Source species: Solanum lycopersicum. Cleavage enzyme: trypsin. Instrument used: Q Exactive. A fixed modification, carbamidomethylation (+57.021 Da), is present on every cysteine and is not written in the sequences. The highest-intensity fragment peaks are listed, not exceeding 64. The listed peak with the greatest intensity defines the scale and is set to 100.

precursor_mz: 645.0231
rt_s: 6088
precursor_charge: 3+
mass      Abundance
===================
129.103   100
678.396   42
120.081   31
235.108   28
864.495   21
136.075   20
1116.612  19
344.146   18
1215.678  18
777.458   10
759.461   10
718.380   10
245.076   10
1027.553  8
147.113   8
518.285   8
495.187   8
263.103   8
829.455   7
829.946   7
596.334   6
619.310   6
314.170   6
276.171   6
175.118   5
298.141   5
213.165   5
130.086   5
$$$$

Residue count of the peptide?
Length: 16 residues.

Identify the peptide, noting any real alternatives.
1) FKEDVVVEDILKELEK [firm, 99%]

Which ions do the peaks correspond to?
120.081: imm F
129.103: y1-H2O
130.086: y1-NH3
147.113: y1
276.171: b2
314.170: int. DVV
344.146: int. EDV
518.285: y4
619.310: b5
718.380: b6
759.461: y6
829.455: b14++
1116.612: y9
1215.678: y10